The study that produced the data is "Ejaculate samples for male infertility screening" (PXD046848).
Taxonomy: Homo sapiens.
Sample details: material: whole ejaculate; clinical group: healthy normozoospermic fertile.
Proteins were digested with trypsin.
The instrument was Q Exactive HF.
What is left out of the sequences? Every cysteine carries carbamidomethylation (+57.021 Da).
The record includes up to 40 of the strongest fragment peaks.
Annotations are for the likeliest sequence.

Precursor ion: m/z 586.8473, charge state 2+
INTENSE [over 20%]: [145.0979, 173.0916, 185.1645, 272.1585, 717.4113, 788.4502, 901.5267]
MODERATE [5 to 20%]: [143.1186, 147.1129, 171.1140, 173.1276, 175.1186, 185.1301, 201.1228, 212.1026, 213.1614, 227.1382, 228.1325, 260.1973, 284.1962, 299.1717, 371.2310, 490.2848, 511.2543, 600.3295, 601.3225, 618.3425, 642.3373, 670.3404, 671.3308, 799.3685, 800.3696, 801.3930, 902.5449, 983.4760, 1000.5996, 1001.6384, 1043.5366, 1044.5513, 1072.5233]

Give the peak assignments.
147.1129 y1
260.1973 y2
490.2848 y4
618.3425 y5
717.4113 y6
788.4502 y7
901.5267 y8
1000.5996 y9
173.0916 b2
272.1585 b3
371.2310 y3-H2O
600.3295 y5-H2O
601.3225 y5-NH3
145.0979 a2
143.1186 int AV-CO
171.1140 int AV
228.1325 int VQ
284.1962 int AVL
299.1717 int AVQ

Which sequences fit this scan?
TAVLAVQTELK
How sure: 0.99
Other candidates: nothing close

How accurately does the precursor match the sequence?
Calculated m/z: 586.8479; error: -1.0 ppm.

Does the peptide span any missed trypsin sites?
Zero missed sites.

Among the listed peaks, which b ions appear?
b2 and b3.

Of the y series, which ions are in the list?
y1, y2, y4, y5, y6, y7, y8 and y9.